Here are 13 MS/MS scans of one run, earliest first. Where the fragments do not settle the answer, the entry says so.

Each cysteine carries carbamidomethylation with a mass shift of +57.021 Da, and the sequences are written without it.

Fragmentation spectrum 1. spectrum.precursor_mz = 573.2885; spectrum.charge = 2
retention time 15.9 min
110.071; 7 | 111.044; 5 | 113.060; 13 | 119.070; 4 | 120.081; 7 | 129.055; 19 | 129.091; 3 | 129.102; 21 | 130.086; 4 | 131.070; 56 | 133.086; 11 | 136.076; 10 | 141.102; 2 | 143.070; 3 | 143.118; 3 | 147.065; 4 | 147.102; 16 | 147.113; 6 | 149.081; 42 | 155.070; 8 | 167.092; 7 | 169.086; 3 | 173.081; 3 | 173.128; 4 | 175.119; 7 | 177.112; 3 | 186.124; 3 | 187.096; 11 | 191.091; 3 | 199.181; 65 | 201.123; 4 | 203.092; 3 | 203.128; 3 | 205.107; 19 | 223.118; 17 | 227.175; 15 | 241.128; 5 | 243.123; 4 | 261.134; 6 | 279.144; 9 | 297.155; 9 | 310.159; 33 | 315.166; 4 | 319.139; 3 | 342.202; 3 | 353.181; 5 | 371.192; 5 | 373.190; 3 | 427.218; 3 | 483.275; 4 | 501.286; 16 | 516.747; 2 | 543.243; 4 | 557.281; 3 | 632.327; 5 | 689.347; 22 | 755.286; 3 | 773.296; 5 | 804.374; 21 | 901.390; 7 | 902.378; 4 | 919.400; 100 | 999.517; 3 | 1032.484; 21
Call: LLDEELNDGK
Match probability: 70%
Marked peaks: y1 +K at 147.113, y7 at 804.374, y8 +D at 919.400, y9 +L at 1032.484, y9^2 at 516.747, b2 +LL at 227.175, b3 +D at 342.202, y1-H2O at 129.102, y1-NH3 at 130.086, y2-H2O at 186.124, y8-H2O at 901.390, y8-NH3 at 902.378, a2 at 199.181

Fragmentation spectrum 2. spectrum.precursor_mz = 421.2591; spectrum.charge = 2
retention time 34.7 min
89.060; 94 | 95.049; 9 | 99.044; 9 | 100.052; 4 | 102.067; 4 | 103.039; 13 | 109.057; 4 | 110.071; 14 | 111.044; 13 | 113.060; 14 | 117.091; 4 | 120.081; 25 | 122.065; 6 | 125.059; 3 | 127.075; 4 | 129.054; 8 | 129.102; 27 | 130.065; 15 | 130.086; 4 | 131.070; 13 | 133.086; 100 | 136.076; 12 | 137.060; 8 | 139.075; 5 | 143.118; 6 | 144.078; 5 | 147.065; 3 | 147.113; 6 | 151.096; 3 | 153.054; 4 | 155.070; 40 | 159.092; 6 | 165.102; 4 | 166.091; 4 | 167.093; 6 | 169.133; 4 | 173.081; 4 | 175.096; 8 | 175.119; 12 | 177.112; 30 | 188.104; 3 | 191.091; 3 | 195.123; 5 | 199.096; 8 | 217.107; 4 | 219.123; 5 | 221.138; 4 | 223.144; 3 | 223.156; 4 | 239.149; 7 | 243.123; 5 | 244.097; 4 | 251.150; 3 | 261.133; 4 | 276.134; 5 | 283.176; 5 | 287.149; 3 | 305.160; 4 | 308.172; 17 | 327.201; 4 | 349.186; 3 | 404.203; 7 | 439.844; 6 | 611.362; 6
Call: unidentified

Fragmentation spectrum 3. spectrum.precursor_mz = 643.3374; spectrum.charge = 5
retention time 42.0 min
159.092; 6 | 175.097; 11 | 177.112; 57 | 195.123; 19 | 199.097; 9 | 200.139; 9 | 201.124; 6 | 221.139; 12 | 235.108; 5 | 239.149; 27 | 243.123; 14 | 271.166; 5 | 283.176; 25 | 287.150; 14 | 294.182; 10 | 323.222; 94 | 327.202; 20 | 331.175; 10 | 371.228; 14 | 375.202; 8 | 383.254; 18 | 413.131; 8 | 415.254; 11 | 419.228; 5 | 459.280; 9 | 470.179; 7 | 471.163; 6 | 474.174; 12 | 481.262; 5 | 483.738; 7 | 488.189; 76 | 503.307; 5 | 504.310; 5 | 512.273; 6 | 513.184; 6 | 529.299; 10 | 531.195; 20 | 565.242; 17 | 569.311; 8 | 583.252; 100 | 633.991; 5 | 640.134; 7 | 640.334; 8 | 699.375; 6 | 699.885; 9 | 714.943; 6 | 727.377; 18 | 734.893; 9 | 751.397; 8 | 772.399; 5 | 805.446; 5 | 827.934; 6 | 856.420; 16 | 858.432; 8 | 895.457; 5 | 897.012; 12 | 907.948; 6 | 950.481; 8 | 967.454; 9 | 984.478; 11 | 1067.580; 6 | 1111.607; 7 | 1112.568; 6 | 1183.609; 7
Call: KATEVIYKNTLHCWATIAKQEGTGAFFK
Match probability: 99%
Molecular formula: C147H226N38O41S
Calculated monoisotopic mass: 3211.6488 Da
Species: Drosophila melanogaster
Residues whose order the peaks leave open: K1-A2, T3-V5, I6-Y7, K8-H12, T16-I17, G22-T23, G24-F26, F27-K28
Marked peaks: y2 +FK at 294.182, y5 +GAF at 569.311, y7 +GT at 727.377, y8 +E at 856.420, y9 +Q at 984.478, y10 +K at 1112.568, y11 +A at 1183.609, y13^2 +TI at 699.375, y14^2 +A at 734.893, y15^2 +W at 827.934, y16^2 +C at 907.948, y23^3 at 895.457, b2 +KA at 200.139, b5 +TEV at 529.299, b7 +IY at 805.446, b12^2 at 699.885, y9-NH3 at 967.454, y9-H2O^2 at 483.738, y12-NH3^2 at 640.334, b3-H2O at 283.176, b5-NH3 at 512.273, b16-NH3^2 at 950.481, imm(W) at 159.092

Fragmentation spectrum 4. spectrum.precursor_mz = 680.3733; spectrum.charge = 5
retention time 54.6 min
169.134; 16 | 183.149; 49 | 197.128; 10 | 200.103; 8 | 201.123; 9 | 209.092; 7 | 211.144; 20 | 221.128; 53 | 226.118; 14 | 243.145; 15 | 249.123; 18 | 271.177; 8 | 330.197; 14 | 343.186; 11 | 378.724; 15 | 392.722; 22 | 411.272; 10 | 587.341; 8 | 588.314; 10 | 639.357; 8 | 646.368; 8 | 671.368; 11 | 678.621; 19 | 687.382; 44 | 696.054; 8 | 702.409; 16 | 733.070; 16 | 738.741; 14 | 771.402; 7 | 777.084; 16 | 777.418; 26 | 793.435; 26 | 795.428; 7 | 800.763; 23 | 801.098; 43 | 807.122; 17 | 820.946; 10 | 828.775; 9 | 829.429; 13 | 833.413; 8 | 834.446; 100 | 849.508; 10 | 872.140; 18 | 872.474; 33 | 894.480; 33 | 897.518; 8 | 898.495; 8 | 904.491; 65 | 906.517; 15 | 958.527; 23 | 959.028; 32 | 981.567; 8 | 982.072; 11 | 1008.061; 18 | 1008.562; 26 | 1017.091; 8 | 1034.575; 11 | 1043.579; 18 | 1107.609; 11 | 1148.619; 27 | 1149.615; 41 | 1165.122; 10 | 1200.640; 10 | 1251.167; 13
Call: TFNKPVPITADQAVKFANYFLSRRSVQTAK
Match probability: 90%
Molecular formula: C155H245N43O43
Calculated monoisotopic mass: 3396.8306 Da
Species: Drosophila melanogaster
Residues whose order the peaks leave open: T1-F2, N3-P5, A17-K30
Marked peaks: y14^2 at 820.946, y15^2 +F at 894.480, y16^2 +K at 958.527, y16^3 at 639.357, y17^2 +V at 1008.061, y18^2 +A at 1043.579, y18^3 at 696.054, y19^2 +Q at 1107.609, y19^3 at 738.741, y20^2 +D at 1165.122, y20^3 at 777.084, y21^2 +A at 1200.640, y21^3 at 800.763, y22^2 +T at 1251.167, y22^3 at 834.446, y23^3 +I at 872.140, y24^3 +P at 904.491, b2 +TF at 249.123, b5 +NKP at 588.314, b6 +V at 687.382, b7^2 +P at 392.722, b8 +I at 897.518, y2-NH3 at 201.123, y18-H2O^2 at 1034.575, a2 at 221.128, internal PV-CO at 169.134, internal PI-CO at 183.149, internal PV at 197.128, internal QA at 200.103, internal PI at 211.144, internal NK at 243.145, y20^3 13C at 777.418, y21^3 13C at 801.098, y23^3 13C at 872.474, y16^2 13C at 959.028, y17^2 13C at 1008.562

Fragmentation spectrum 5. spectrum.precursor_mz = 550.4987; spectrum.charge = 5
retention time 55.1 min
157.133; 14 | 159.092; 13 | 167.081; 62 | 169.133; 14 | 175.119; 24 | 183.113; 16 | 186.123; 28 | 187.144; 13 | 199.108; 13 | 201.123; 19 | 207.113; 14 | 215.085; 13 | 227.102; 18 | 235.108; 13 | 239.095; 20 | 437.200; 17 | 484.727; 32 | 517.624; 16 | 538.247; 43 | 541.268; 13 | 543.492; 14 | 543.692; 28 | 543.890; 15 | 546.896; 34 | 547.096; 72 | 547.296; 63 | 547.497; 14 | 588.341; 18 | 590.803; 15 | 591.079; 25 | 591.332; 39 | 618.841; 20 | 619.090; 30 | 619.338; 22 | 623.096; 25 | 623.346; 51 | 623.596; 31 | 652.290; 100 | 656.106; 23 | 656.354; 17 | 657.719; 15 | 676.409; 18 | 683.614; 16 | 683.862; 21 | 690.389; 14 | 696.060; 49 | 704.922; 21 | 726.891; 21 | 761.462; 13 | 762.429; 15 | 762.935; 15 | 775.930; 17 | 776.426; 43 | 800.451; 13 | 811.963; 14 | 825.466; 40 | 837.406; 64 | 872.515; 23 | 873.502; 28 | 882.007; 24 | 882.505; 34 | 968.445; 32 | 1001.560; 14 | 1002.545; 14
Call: QMQNIRTSLRGLAVVLMGKNTMMR
Match probability: 90%
Molecular formula: C114H206N38O32S4
Calculated monoisotopic mass: 2747.4543 Da
Species: Drosophila melanogaster
Residues whose order the peaks leave open: Q1-V14, G18-K19
Marked peaks: y1 +R at 175.119, y3 +MM at 437.200, y4 +T at 538.247, y5 +N at 652.290, y7 +GK at 837.406, y8 +M at 968.445, y8^2 at 484.727, y9^2 +L at 541.268, y10^2 +V at 590.803, b13-NH3^2 at 726.891, b14-H2O^2 at 775.930, b14-NH3^2 at 776.426, b15-H2O^2 at 825.466, b16-H2O^2 at 882.007, b16-NH3^2 at 882.505, p-H2O^5 at 546.896, p-NH3^5 at 547.096, p-NH3^5 13C at 547.296, p-NH3^5 13C2 at 547.497

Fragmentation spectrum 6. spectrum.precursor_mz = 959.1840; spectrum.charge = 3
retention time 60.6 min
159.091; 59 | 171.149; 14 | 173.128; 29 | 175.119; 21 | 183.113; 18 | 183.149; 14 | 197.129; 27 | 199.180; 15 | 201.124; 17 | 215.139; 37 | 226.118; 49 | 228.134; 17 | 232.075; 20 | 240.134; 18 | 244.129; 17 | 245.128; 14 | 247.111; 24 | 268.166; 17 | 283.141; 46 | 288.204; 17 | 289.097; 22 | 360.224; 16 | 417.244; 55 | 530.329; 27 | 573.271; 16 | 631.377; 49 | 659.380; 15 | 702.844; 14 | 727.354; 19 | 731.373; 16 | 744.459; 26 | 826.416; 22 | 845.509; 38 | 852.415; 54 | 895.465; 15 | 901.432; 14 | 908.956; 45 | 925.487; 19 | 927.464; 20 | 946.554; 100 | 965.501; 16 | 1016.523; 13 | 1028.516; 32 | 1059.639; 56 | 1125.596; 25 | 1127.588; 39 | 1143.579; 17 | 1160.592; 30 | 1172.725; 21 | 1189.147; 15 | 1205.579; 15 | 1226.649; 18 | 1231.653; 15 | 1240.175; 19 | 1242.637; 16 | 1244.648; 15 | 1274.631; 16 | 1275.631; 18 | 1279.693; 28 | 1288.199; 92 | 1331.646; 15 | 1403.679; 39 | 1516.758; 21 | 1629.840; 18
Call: GDKPTTIVREFTDNELITTLTIGNVK
Match probability: 90%
Molecular formula: C126H211N33O43
Calculated monoisotopic mass: 2874.5339 Da
Species: Drosophila melanogaster
Residues whose order the peaks leave open: G1-K3, P4-T5, T6-E15, N24-K26
Marked peaks: y3 +NVK at 360.224, y4 +G at 417.244, y5 +I at 530.329, y6 +T at 631.377, y7 +L at 744.459, y8 +T at 845.509, y9 +T at 946.554, y10 +I at 1059.639, y11 +L at 1172.725, y21^2 at 1189.147, y23^2 +PT at 1288.199, b15^2 at 852.415, b16^2 +L at 908.956, b17^2 +I at 965.501, y23-NH3^2 at 1279.693, b3-H2O at 283.141, b11-H2O at 1226.649, internal TI-H2O at 197.129, internal TI at 215.139, internal DK at 244.129

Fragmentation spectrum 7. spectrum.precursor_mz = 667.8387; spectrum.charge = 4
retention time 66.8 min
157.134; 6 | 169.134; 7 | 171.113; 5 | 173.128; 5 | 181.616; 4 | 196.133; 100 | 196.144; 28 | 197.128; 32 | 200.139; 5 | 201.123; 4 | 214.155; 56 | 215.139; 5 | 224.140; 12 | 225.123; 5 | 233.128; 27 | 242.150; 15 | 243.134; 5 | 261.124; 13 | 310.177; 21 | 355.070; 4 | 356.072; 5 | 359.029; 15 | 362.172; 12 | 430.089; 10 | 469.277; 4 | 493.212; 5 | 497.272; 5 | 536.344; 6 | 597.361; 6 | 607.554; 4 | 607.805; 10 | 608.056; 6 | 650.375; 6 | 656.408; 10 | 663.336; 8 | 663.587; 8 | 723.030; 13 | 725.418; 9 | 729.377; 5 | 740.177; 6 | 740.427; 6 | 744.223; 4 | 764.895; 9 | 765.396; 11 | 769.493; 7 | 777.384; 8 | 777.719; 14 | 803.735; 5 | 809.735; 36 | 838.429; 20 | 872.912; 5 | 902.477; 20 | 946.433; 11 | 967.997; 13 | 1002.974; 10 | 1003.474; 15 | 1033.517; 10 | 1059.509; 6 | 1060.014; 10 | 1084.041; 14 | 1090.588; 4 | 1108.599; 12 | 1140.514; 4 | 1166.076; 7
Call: QIPYTMMKFACFERTVELLYK
Match probability: 99%
Molecular formula: C123H190N28O32S3
Calculated monoisotopic mass: 2667.3263 Da
Species: Drosophila melanogaster
Residues whose order the peaks leave open: Q1-I2, C11-E17, Y20-K21
Marked peaks: y2 +YK at 310.177, y4 +LL at 536.344, y11^2 at 729.377, y12^2 +A at 764.895, y13^2 +F at 838.429, y14^2 +K at 902.477, y15^2 +M at 967.997, y16^2 +M at 1033.517, y17^2 +T at 1084.041, y17^3 at 723.030, y18^3 +Y at 777.384, y19^3 +P at 809.735, y19^4 at 607.554, b2 +QI at 242.150, b2-H2O at 224.140, b2-NH3 at 225.123, a2 at 214.155, p-H2O^4 at 663.336, p-NH3^4 at 663.587, internal PYT at 362.172, internal PYTM at 493.212, y19^4 13C at 607.805, y19^4 13C2 at 608.056, y12^2 13C at 765.396, y18^3 13C at 777.719

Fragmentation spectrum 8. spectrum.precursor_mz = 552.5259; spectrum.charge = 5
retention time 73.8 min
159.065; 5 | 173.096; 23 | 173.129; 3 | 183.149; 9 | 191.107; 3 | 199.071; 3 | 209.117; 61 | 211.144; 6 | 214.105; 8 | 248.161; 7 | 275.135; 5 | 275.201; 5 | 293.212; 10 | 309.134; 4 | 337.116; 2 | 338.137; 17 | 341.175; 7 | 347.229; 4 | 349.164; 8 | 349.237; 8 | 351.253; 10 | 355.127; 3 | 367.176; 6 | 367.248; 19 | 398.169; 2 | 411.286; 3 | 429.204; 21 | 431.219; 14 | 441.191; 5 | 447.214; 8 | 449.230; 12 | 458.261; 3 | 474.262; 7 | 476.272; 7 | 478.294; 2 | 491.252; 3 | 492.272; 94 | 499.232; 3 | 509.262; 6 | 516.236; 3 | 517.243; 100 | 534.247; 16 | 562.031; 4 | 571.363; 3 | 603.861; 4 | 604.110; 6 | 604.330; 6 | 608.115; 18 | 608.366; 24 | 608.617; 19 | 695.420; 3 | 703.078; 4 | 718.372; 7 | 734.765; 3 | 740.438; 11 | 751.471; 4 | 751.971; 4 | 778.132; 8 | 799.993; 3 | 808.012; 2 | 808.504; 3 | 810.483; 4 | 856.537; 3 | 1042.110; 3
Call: ESLPLLIFLRNRLKYALNGAEVTK
Match probability: 90%
Molecular formula: C127H212N34O34
Calculated monoisotopic mass: 2757.5905 Da
Species: Drosophila melanogaster
Residues whose order the peaks leave open: E1-L3, L6-L17, G19-A20, T23-K24
Marked peaks: y2 +TK at 248.161, y3 +V at 347.229, y4 +E at 476.272, y6 +GA at 604.330, y7 +N at 718.372, y19^3 at 740.438, y20^3 +L at 778.132, y21^3 +P at 810.483, y4-H2O at 458.261, b2-H2O at 199.071

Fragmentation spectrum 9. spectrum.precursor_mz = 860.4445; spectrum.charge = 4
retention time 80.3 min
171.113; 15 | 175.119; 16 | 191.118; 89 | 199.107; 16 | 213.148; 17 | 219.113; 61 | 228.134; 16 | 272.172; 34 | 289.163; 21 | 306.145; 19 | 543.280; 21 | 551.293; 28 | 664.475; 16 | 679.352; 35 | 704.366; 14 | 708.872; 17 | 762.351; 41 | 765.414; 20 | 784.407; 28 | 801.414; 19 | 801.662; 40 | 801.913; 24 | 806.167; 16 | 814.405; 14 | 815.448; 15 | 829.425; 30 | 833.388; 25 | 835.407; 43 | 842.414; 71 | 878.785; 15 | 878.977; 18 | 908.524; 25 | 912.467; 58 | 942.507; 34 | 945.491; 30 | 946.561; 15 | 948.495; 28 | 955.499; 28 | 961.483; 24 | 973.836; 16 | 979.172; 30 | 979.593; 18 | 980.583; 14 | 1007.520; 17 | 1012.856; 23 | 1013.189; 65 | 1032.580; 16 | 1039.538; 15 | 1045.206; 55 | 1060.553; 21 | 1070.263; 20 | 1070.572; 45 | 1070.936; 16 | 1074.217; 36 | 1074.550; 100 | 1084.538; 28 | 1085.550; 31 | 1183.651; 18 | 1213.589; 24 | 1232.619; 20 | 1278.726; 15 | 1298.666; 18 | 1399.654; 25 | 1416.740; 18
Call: AFSPTTVTTGRGTEFEGAVIALFHLMATRNDK
Match probability: 90%
Molecular formula: C152H240N42O47S
Calculated monoisotopic mass: 3437.7402 Da
Residues whose order the peaks leave open: A1-F2, T9-E16, G17-V19, A21-L22, A27-K32
Marked peaks: y7 at 835.407, y8 +L at 948.495, y9 +H at 1085.550, y9^2 at 543.280, y10 +F at 1232.619, y12 +AL at 1416.740, y12^2 at 708.872, y13^2 +I at 765.414, y16^2 +GAV at 878.977, y24^3 at 878.785, y26^3 +VT at 945.491, y27^3 +T at 979.172, y28^3 +T at 1012.856, y29^3 +P at 1045.206, y30^3 +S at 1074.217, b2 +AF at 219.113, b3 +S at 306.145, b7 at 704.366, b26^3 at 912.467, b16-NH3^2 at 833.388, a2 at 191.118, internal GAV at 228.134, y28^3 13C at 1013.189, y30^3 13C at 1074.550
Looks chimeric with: MDRALLELQLDAEELYQTFQR/3 at m/z 861.44, with y1 at 175.119, y4 at 551.293, y5 at 679.352, b7 at 829.425, y6 at 842.414, b8 at 942.507, y7 at 955.499, b9 at 1070.572, y8 at 1084.538, b10 at 1183.651, y9 at 1213.589, y11 at 1399.654

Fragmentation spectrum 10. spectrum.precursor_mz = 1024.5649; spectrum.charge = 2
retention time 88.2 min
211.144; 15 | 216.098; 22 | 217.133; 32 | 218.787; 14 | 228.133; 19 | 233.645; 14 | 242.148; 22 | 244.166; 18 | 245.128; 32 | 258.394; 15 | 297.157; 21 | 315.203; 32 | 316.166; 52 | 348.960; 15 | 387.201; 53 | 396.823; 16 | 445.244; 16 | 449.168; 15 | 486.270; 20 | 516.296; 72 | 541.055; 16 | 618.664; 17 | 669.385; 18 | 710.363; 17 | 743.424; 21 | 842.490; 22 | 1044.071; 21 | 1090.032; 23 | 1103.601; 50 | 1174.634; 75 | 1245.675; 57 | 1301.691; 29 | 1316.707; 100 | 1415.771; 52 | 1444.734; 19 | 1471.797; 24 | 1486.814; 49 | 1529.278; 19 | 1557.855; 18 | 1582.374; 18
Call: FVPFAAVAAANFVNIPLMR
Match probability: 99%
Molecular formula: C98H150N24O22S
Calculated monoisotopic mass: 2047.1077 Da
Species: Drosophila melanogaster
Residues whose order the peaks leave open: F1-F4, N11-F12, N14-I15, P16-R19
Marked peaks: y4 at 516.296, y6 +NI at 743.424, y7 +V at 842.490, y9 +NF at 1103.601, y10 +A at 1174.634, y11 +A at 1245.675, y12 +A at 1316.707, y13 +V at 1415.771, y14 +A at 1486.814, y15 +A at 1557.855, internal IP at 211.144, internal PF-CO at 217.133, internal NI at 228.133, internal AAV at 242.148, internal PF at 245.128, internal PFA at 316.166, internal PFAA at 387.201, internal PFAAV at 486.270

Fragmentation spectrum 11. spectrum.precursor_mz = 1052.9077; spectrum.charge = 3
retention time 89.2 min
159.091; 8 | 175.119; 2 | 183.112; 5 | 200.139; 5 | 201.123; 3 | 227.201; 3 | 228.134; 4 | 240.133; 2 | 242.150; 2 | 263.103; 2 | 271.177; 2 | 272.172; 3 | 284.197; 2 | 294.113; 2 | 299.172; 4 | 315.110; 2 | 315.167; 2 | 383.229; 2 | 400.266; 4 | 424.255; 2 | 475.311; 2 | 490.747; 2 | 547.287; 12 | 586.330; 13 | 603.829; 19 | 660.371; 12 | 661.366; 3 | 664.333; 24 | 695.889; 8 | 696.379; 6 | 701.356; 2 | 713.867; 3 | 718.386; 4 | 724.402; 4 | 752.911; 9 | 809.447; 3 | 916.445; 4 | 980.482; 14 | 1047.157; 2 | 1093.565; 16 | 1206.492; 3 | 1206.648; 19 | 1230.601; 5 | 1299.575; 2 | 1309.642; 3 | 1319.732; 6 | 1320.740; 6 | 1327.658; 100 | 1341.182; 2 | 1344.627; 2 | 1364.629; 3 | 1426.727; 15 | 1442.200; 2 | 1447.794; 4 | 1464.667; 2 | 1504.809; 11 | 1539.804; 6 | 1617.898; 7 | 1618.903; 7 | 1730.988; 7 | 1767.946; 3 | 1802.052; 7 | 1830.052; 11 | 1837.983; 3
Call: RYGEVLFDILIAGGLLVPGGSISQDGEKPR
Match probability: 99%
Molecular formula: C142H230N38O43
Calculated monoisotopic mass: 3155.6979 Da
Species: Drosophila melanogaster
Residues whose order the peaks leave open: R1-L6, F7-D8, G19-I22, S23-Q24, G26-E27
Marked peaks: y1 +R at 175.119, y2 +P at 272.172, y3 +K at 400.266, y5 +GE at 586.330, y6 +D at 701.356, y8 +SQ at 916.445, y12 at 1230.601, y13 +P at 1327.658, y13^2 at 664.333, y14 +V at 1426.727, y14^2 at 713.867, y15 +L at 1539.804, y19 at 1837.983, b6 at 718.386, b8 +FD at 980.482, b8^2 at 490.747, b9 +I at 1093.565, b9^2 at 547.287, b10 +L at 1206.648, b10^2 at 603.829, b11 +I at 1319.732, b11^2 at 660.371, b12^2 +A at 695.889, b13 +G at 1447.794, b13^2 at 724.402, b14 +G at 1504.809, b14^2 at 752.911, b15 +L at 1617.898, b15^2 at 809.447, b16 +L at 1730.988, b17 +V at 1830.052, y13-H2O at 1309.642, a17 at 1802.052, internal SI-H2O at 183.112, internal SI at 201.123, internal GGL at 228.134, internal IAG at 242.150, internal FD at 263.103, internal GLL at 284.197, internal IAGG at 299.172, internal GEK at 315.167, b11 13C at 1320.740, b15 13C at 1618.903

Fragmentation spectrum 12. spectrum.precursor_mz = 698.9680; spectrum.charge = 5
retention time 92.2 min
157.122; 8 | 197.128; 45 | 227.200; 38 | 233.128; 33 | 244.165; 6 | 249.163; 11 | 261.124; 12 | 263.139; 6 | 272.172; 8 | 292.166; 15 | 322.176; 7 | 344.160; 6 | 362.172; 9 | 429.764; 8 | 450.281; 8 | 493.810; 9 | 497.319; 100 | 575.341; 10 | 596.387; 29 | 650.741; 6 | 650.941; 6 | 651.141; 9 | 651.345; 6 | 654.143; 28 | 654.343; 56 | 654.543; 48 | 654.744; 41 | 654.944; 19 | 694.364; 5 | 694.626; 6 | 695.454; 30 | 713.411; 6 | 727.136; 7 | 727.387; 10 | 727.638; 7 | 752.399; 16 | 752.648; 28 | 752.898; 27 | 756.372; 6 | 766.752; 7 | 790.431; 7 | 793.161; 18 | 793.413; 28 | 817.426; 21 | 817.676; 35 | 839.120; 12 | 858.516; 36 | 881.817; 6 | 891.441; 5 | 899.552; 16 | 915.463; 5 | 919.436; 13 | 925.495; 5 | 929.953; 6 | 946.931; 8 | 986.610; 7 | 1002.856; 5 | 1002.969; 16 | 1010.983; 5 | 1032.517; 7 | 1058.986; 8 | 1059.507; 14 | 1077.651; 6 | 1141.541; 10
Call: [Gln->pyro-Glu]-QIPYTMMKFACFERTVELLYKYVVPKPR
Match probability: 90%
Molecular formula: C164H252N38O40S3
Calculated monoisotopic mass: 3489.8015 Da
Species: Drosophila melanogaster
Residues whose order the peaks leave open: Q1-I2, T5-M6, F9-L19, P25-K26, P27-R28
Marked peaks: y2 +PR at 272.172, y4 +PK at 497.319, y4^2 at 249.163, y5 +V at 596.387, y6 +V at 695.454, y7 +Y at 858.516, y7^2 at 429.764, y8 +K at 986.610, y8^2 at 493.810, y9^2 +Y at 575.341, y20^3 at 839.120, y21^3 +K at 881.817, y22^3 +M at 925.495, y24^3 +TM at 1002.856, y26^5 +PY at 654.143, b3 +[Gln->pyro-Glu]-QIP at 322.176, a2 at 197.128, y26^5 13C at 654.343, y26^5 13C2 at 654.543, y26^5 13C3 at 654.744
Looks chimeric with: ITM[Oxidation]LSQGVSMLYSFFMPK/3 at m/z 699.35, with y2 at 244.165, b3 at 362.172, y6 at 756.372, y7 at 919.436, y8 at 1032.517

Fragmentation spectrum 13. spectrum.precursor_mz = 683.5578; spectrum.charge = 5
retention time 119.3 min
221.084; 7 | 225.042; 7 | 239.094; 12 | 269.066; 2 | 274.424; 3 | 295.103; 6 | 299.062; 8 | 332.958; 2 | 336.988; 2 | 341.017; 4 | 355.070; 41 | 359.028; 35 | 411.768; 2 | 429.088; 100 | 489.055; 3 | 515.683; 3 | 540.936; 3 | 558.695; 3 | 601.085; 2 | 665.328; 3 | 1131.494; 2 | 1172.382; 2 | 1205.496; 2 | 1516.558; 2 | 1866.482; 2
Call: not identified

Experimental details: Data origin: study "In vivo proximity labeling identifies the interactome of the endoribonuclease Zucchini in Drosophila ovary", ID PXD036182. Sample source (organism): Drosophila melanogaster. The protease here was trypsin. Instrument = Orbitrap Eclipse; fragmentation = HCD.